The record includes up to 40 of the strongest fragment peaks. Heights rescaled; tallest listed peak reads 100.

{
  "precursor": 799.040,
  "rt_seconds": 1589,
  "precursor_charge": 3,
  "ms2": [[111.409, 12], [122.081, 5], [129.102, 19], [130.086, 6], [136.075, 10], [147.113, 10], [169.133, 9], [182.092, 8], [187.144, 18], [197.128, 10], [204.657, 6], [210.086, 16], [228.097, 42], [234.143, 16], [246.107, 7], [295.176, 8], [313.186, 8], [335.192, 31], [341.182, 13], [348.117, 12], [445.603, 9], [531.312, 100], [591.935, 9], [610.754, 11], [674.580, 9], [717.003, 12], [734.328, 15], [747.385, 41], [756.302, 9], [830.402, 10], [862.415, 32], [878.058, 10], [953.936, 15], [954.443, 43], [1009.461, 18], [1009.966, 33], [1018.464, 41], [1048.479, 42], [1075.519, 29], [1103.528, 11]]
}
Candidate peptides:
1) GSTIETEQKEDKGEDSEPVTSK with an M+1 precursor [90%]
Mods: none
Bond coverage: 11 of 21
Protein match: Protein enabled homolog (ENAH, Q8N8S7)
Location: 462-483
Taxon: Homo sapiens
Precursor neutral mass: 2394.098 Da (M+1 peak)
Residues whose order the peaks leave open: G1-T3, T6-E10, D11-K12, G13-E14, S16-E17, P18-V19
Annotation:
| m/z | ion |
|---|---|
| 129.10 | y1-H2O |
| 130.09 | y1-NH3 |
| 147.11 | y1 |
| 169.13 | int. PV-CO |
| 197.13 | int. PV |
| 228.10 | b3-H2O |
| 234.14 | y2 |
| 246.11 | b3 |
| 335.19 | y3 |
| 341.18 | b4-H2O |
| 531.31 | y5 |
| 717.00 | y19+++ |
| 747.39 | y7 |
| 862.42 | y8 |
| 953.94 | y17++ |
| 954.44 | y17++ M+1 |
| 1009.46 | y18-H2O++ |
| 1009.97 | y18-NH3++ |
| 1018.46 | y18++ |
| 1048.48 | y10 |
| 1075.52 | a10 |
| 1103.53 | b10 |

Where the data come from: Sample organism: Homo sapiens. The proteins were cleaved with trypsin. Acquired with HCD fragmentation.